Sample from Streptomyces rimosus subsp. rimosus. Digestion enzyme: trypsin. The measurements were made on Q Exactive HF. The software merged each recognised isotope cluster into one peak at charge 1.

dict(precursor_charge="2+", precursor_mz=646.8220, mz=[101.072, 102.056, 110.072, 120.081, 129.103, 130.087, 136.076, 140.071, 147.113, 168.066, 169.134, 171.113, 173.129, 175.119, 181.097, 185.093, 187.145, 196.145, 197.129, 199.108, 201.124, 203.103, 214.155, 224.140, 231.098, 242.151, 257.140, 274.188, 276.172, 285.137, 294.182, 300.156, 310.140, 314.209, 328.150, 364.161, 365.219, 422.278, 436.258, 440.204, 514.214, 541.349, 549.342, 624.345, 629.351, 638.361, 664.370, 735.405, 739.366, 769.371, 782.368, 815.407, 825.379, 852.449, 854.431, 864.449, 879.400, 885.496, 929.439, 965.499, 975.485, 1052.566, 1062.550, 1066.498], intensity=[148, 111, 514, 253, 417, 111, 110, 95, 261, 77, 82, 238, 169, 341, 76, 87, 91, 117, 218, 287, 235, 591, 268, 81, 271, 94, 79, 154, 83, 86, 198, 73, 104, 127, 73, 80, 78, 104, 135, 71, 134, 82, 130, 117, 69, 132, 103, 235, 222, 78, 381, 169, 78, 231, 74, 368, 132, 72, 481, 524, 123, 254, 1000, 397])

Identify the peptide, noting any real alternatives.
1. TEPTEADIAAFK 99%

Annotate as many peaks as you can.
147.113 → y(1)
294.182 → y(2)
365.219 → y(3)
436.258 → y(4)
549.342 → y(5)
664.370 → y(6)
735.405 → y(7)
864.449 → y(8)
965.499 → y(9)
1062.550 → y(10)
231.098 → b(2)
328.150 → b(3)
129.103 → y(1)-H2O
130.087 → y(1)-NH3
276.172 → y(2)-H2O
310.140 → b(3)-H2O
203.103 → a(2)
300.156 → a(3)
514.214 → int. PTEAD
102.056 → imm E
120.081 → imm F

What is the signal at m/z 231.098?
It is b(2) at m/z 231.098: the first 2 residues (TE), charge 1+.

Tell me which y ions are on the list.
y1, y2, y3, y4, y5, y6, y7, y8, y9 and y10.

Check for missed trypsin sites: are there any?
No missed cleavages.

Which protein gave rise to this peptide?
DUF501 domain-containing protein (SRIMR7_24615, A0ABY3Z4U8), residues 16 to 27.